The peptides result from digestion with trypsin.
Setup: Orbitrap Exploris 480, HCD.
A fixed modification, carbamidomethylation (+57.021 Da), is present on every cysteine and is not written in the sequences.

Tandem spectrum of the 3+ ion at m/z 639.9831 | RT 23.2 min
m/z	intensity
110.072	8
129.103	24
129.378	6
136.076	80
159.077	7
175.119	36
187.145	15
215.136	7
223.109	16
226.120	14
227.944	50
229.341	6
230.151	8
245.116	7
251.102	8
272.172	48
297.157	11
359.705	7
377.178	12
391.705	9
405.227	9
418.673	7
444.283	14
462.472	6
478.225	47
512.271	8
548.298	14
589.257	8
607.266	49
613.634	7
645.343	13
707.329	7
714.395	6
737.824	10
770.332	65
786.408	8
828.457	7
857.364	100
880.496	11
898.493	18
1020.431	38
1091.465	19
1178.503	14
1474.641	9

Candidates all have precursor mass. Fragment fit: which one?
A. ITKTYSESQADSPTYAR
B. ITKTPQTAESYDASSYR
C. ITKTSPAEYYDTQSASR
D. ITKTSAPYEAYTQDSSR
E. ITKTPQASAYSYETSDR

E fits best. Matched ions (b and y): 5 for A, 5 for B, 6 for C, 5 for D and 14 for E.

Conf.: probable
Interpreted peaks:
136.076	Imm-Y
159.077	internal AS
175.119	y1
187.145	a2
215.136	b2
223.109	internal YS-CO
226.120	internal PQ
230.151	internal TK
251.102	internal YS
297.157	internal PQA
377.178	y3
405.227	b8-H2O++
444.283	b4
478.225	y4
589.257	y5-H2O
607.266	y5
737.824	y13++
770.332	y6
857.364	y7
880.496	b9-H2O
898.493	b9
1020.431	y8
1091.465	y9
1178.503	y10
1474.641	y13